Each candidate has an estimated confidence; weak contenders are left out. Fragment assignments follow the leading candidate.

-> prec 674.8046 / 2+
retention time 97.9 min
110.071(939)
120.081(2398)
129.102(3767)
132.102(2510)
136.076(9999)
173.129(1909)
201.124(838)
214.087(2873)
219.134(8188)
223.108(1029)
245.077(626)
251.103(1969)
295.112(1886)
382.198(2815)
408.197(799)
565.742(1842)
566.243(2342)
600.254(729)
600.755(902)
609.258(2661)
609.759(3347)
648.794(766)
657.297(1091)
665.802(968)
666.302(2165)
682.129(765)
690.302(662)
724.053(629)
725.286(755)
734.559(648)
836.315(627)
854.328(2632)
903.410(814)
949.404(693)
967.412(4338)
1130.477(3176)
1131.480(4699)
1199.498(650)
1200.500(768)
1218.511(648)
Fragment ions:
- 132.102: y1
- 219.134: y2
- 382.198: y3
- 295.112: b2
- 408.197: b3
- 725.286: b6
- 854.328: b7
- 967.412: b8
- 1130.477: b9
- 201.124: y2-18
- 836.315: b7-18
- 903.410: b8-64
- 949.404: b8-18
- 1199.498: b10-18
- 665.802: prec-18^2
- 223.108: internal-YS-28
- 245.077: internal-DE
- 251.103: internal-YS
- 120.081: imm. F
- 136.076: imm. Y
- 1200.500: b10-18 M+1
Top candidate: FM[Oxidation]LSDDEIYSL
Posterior probability: 0.99
PTMs: oxidation on M2
Formula: C60H89N11O22S
Calculated monoisotopic mass: 1347.5904 Da
Cleavages seen: 7 of 10
Protein match: Kinetochore-associated protein 1 (KNTC1, P50748)
Location: 887-897
Protein's organism: Homo sapiens

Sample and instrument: Sample origin: Homo sapiens. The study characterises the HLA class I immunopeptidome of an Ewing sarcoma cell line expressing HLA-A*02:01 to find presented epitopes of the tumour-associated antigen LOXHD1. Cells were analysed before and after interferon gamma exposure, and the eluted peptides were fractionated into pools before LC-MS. Conditions of this sample: run type: fraction series; strain: SK-N-MC expressing HLA-A*02:01; material: cells; health: Ewing sarcoma; treatment: interferon gamma; dose: 100 IU/mL; time: 24 h; extract: HLA class I peptides (bb7.2 immunoprecipitation); fraction: 3. Digestion: none; peptides measured without protease treatment. The measurements used Orbitrap Fusion as the mass spectrometer and HCD for fragmentation.